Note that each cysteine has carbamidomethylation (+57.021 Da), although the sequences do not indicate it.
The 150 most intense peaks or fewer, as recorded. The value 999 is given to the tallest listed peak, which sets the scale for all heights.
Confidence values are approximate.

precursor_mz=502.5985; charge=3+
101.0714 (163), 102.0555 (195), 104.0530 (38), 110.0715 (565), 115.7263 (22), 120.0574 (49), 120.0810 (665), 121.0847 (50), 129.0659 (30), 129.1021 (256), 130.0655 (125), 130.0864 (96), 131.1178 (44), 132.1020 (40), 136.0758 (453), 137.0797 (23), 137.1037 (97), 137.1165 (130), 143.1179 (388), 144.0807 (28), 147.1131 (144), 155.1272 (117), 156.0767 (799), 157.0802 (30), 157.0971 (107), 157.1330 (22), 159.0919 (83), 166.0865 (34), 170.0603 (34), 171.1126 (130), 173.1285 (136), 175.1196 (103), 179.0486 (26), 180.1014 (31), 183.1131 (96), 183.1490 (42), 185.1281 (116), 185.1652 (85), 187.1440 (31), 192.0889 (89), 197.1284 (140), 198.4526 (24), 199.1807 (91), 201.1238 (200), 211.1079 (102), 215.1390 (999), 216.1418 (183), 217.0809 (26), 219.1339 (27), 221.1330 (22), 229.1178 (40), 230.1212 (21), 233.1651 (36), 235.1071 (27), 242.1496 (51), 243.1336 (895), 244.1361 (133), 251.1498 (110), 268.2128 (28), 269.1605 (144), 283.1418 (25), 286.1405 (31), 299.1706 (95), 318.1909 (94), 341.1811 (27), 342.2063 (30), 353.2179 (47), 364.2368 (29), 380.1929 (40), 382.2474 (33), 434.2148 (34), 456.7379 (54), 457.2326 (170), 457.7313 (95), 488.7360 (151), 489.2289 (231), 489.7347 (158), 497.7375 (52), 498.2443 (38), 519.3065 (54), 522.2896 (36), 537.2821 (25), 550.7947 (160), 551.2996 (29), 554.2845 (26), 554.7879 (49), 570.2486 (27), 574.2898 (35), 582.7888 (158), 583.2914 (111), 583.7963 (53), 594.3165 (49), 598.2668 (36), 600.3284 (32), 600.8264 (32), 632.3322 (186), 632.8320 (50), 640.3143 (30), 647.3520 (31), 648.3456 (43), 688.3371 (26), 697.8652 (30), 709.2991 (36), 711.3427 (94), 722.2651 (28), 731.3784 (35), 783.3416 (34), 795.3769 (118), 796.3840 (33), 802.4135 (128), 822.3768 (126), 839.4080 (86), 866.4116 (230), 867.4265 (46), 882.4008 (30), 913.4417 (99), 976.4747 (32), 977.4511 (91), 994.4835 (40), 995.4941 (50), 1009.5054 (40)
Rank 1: LEVGIQAM[Oxidation]EHLIH - 0.99
PTMs: oxidation on M8
Calculated mass: 1504.7708 Da
Precursor mass error: +1.9 ppm
Explained intensity: 61%
Bonds covered: 11 of 12
From protein: General vesicular transport factor p115 (USO1, O60763)
Location: 55-67
Organism: Homo sapiens
Observed mass: 1504.774 Da
Matched peaks:
- 101.07: imm. Q
- 102.06: imm. E
- 104.05: imm. M
- 110.07: imm. H
- 129.10: internal VG-CO
- 143.12: internal GI-CO
- 156.08: y1
- 157.08: y1 isotope
- 157.10: internal VG
- 171.11: internal GI
- 201.12: internal EV-CO
- 211.11: internal EV-H2O
- 215.14: a2
- 216.14: a2 isotope
- 229.12: internal EV
- 242.15: internal IQ
- 243.13: b2
- 244.14: b2 isotope
- 251.15: y2-H2O
- 269.16: y2
- 286.14: internal EVG
- 299.17: internal GIQ
- 342.21: b3
- 364.24: y3-H2O
- 380.19: internal EHL
- 382.25: y3
- 488.74: y8-H2O^2+
- 489.23: y8-NH3^2+
- 489.73: y8-NH3^2+ isotope
- 497.74: y8^2+
- 519.31: y4
- 550.79: y10-CH4SO^2+
- 551.30: y10-CH4SO^2+ isotope
- 554.28: y9^2+
- 574.29: y10-NH3^2+
- 582.79: y10^2+
- 583.29: y10^2+ isotope
- 583.80: y10^2+ 2nd isotope
- 600.33: y11-CH4SO^2+
- 600.83: y11-CH4SO^2+ isotope
- 632.33: y11^2+
- 632.83: y11^2+ isotope
- 648.35: y5
- 688.34: y12-NH3^2+
- 731.38: y6-CH4SO
- 795.38: y6
- 796.38: y6 isotope
- 866.41: y7
- 976.47: y8-H2O
- 977.45: y8-NH3
- 994.48: y8

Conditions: The sample was obtained from Homo sapiens. Experimental condition: material: formalin-fixed paraffin-embedded tumor tissue; clinical group: diffuse large B-cell lymphoma; mixed: patient tumor and super-SILAC cell line standard; extract: tryptic peptides, strong anion exchange fractionation. Fragmentation was carried out by HCD.